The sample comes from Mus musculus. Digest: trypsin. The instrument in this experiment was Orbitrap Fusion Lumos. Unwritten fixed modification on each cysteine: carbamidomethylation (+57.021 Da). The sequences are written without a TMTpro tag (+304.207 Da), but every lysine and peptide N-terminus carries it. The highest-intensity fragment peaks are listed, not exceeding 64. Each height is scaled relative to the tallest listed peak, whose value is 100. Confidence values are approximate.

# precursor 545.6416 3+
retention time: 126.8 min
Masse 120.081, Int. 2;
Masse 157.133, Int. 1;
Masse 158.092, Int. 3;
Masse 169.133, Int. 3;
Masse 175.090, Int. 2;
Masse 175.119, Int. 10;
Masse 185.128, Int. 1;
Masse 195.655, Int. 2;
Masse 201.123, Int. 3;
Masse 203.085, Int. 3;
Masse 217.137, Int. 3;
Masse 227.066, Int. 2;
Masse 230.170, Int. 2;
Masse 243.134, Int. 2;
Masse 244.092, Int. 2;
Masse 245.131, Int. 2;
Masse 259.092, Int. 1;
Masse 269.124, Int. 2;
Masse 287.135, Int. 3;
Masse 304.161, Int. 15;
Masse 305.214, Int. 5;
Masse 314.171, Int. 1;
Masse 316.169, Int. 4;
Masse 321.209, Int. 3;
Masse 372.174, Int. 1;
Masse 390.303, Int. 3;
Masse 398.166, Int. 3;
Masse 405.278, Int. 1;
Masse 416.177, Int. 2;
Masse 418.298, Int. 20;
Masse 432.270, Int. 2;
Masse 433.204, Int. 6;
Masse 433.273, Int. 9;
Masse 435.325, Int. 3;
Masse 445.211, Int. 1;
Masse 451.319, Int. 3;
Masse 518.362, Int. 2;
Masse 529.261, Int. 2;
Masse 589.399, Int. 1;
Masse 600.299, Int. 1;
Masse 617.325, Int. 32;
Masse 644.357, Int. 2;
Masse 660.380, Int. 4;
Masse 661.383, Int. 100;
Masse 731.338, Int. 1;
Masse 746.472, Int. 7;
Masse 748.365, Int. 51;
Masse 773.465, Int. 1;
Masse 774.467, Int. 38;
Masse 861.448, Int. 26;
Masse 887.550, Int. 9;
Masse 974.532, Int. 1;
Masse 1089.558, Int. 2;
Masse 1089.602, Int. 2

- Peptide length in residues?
  11 residues.

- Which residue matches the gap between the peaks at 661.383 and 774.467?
  Delta = 113.084; match: leucine or isoleucine (L/I) (residue mass 113.084).

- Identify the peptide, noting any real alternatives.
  {"LQDIIMALEER": 0.99}

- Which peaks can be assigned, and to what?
  661.383 b3, 748.365 y6, 774.467 b4, 617.325 y5, 861.448 y7, 418.298 b1, 304.161 y2, 175.119 y1, 887.550 b5, 746.472 a4, 433.204 y3, 305.214 whole tag, 316.169 internal IMA, 217.137 internal IM-CO, 390.303 a1, 203.085 internal MA, 287.135 y2-NH3, 158.092 y1-NH3, 518.362 a2, 175.090 internal MA-CO, 644.357 b3-NH3, 244.092 internal QD, 245.131 internal IM, 416.177 y3-NH3, 1089.558 y9, 243.134 internal LE, 529.261 y4-NH3, 185.128 internal AL, 157.133 internal AL-CO, 731.338 y6-NH3, 445.211 internal MALE, 974.532 y8, 600.299 y5-NH3, 314.171 internal ALE, 372.174 internal LEE, 259.092 internal EE

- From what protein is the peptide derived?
  Inositol 1,4,5-trisphosphate-gated calcium channel ITPR3 (Itpr3, P70227), residues 1595 to 1605.

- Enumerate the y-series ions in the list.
  y1, y2, y3, y5, y6, y7, y8 and y9.

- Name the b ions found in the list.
  b1, b3, b4 and b5.

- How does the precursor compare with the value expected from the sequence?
  Error in ppm: -0.3 (calculated m/z 545.6417).